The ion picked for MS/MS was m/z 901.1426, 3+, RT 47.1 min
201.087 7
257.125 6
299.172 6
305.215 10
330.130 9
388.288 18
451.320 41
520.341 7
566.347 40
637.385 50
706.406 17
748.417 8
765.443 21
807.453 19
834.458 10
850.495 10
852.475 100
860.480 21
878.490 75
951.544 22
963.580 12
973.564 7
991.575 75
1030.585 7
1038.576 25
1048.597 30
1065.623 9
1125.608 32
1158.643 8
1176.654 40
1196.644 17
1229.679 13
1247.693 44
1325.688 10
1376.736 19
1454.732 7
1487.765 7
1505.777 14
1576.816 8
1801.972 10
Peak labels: int. AE at 201.087 | int. GQA at 257.125 | int. LGQ at 299.172 | intact tag at 305.215 | int. AEE at 330.130 | y1 at 451.320 | b2 at 520.341 | y2 at 566.347 | y3 at 637.385 | b4 at 706.406 | y4-NH3 at 748.417 | y4 at 765.443 | b5 at 807.453 | y5-H2O at 834.458 | a6 at 850.495 | y5 at 852.475 | b6-H2O at 860.480 | b6 at 878.490 | y6 at 951.544 | a7 at 963.580 | b7-H2O at 973.564 | b7 at 991.575 | b8-H2O at 1030.585 | y7 at 1038.576 | b8 at 1048.597 | y8 at 1125.608 | b9-H2O at 1158.643 | b9 at 1176.654 | y9 at 1196.644 | b10-H2O at 1229.679 | b10 at 1247.693 | y10 at 1325.688 | b11 at 1376.736 | y11 at 1454.732 | b12-H2O at 1487.765 | b12 at 1505.777 | b13 at 1576.816
Best candidate: K(tmtpro)SGETALGQAEEASSVSQADK(tmtpro)
Match confidence: high, 99%
Mods: a TMTpro tag on K1 and a TMTpro tag on K21
Elemental formula: C100[13C]14H191N27[15N]4O43
Mass error: -0.1 ppm
Share of listed intensity explained: 96%
Backbone bonds with an ion: 18 of 20
Species: Rattus norvegicus
Precursor neutral mass: 2700.406 Da
Order not fixed by the main ion series: K1-S2, G3-E4

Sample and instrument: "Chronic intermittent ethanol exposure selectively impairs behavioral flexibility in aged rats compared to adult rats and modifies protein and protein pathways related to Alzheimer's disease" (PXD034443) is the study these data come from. The biological source of the sample is Rattus norvegicus. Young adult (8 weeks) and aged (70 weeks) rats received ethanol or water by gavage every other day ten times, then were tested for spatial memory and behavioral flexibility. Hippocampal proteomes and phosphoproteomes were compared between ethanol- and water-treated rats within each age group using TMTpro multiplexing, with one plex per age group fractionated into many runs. Sample details: material: hippocampus; time: young adult (8 weeks old at start); tmt mix: ethanol gavage and water gavage rats; fraction: 12. Digest: trypsin. For these measurements the instrument was Q Exactive HF.